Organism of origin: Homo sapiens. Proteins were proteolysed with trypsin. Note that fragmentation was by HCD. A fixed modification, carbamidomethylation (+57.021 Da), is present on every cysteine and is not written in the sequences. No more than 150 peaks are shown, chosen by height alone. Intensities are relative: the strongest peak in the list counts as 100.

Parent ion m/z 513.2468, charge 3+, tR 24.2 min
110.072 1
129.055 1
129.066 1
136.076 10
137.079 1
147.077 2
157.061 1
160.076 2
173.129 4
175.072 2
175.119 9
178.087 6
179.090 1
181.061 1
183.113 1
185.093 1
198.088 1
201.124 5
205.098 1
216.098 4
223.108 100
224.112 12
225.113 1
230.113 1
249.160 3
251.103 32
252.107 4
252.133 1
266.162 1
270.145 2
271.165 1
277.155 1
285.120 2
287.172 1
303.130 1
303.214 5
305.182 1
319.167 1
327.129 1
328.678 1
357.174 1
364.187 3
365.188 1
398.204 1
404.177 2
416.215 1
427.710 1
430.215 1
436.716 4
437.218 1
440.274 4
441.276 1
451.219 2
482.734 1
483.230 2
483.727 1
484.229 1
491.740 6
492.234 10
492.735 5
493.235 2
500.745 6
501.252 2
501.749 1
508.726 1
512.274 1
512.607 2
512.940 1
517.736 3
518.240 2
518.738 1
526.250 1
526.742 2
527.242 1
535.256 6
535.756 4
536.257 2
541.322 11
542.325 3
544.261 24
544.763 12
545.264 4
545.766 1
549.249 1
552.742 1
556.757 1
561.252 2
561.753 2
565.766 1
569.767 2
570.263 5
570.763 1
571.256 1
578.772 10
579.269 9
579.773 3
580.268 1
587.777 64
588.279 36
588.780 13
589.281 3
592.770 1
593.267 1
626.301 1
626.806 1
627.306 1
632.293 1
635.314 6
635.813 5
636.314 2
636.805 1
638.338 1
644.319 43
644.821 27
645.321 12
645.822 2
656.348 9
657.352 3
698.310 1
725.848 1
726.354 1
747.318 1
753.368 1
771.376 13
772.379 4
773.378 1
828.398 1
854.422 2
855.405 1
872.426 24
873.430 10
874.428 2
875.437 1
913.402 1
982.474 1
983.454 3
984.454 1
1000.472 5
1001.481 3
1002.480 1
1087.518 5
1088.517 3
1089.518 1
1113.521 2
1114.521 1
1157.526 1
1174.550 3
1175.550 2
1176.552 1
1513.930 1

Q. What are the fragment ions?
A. 175.119 (y1); 303.214 (y2); 440.274 (y3); 541.322 (y4); 271.165 (y4^2); 656.348 (y5); 328.678 (y5^2); 771.376 (y6); 872.426 (y7); 436.716 (y7^2); 500.745 (y8^2); 1087.518 (y9); 544.261 (y9^2); 1174.550 (y10); 587.777 (y10^2); 644.319 (y11^2); 725.848 (y12^2); 251.103 (b2); 364.187 (b3); 451.219 (b4); 638.338 (y5-H2O); 753.368 (y6-H2O); 854.422 (y7-H2O); 855.405 (y7-NH3); 427.710 (y7-H2O^2); 982.474 (y8-H2O); 983.454 (y8-NH3); 491.740 (y8-H2O^2); 492.234 (y8-NH3^2); 535.256 (y9-H2O^2); 1157.526 (y10-NH3); 578.772 (y10-H2O^2); 635.314 (y11-H2O^2); 223.108 (a2); 147.077 (internal SS-CO); 157.061 (internal SS-H2O); 173.129 (internal IS-CO); 175.072 (internal SS); 183.113 (internal IS-H2O); 198.088 (internal SQ-H2O); 201.124 (internal IS); 216.098 (internal SQ); 230.113 (internal QT); 249.160 (internal YI-CO); 266.162 (internal HK); 277.155 (internal YI); 285.120 (internal SSQ-H2O); 303.130 (internal SSQ); 404.177 (internal SSQT); 416.215 (internal ISSQ); 110.072 (immonium H); 136.076 (immonium Y); 137.079 (immonium Y+i); 224.112 (a2+i); 225.113 (a2+2i); 252.107 (b2+i); 365.188 (b3+i); 437.218 (y7^2+i); 441.276 (y3+i); 492.735 (y8-NH3^2+i); 493.235 (y8-NH3^2+2i); 535.756 (y9-H2O^2+i); 536.257 (y9-H2O^2+2i); 542.325 (y4+i); 544.763 (y9^2+i); 545.264 (y9^2+2i); 545.766 (y9^2+3i); 579.269 (y10-H2O^2+i); 579.773 (y10-H2O^2+2i); 588.279 (y10^2+i); 588.780 (y10^2+2i); 589.281 (y10^2+3i); 635.813 (y11-H2O^2+i); 636.314 (y11-H2O^2+2i); 644.821 (y11^2+i); 645.321 (y11^2+2i); 645.822 (y11^2+3i); 657.352 (y5+i); 726.354 (y12^2+i); 772.379 (y6+i); 773.378 (y6+2i); 873.430 (y7+i); 874.428 (y7+2i); 875.437 (y7+3i); 984.454 (y8-NH3+i); 1088.517 (y9+i); 1089.518 (y9+2i); 1175.550 (y10+i); 1176.552 (y10+2i)

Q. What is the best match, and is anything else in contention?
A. SYISSQTN[Deamidated]DTHKR
P(correct): 0.99

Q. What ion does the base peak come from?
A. You are looking at a2 at m/z 223.108, which corresponds to the first 2 residues (SY), charge 1+, minus CO.

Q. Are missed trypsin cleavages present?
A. 1 (after K12).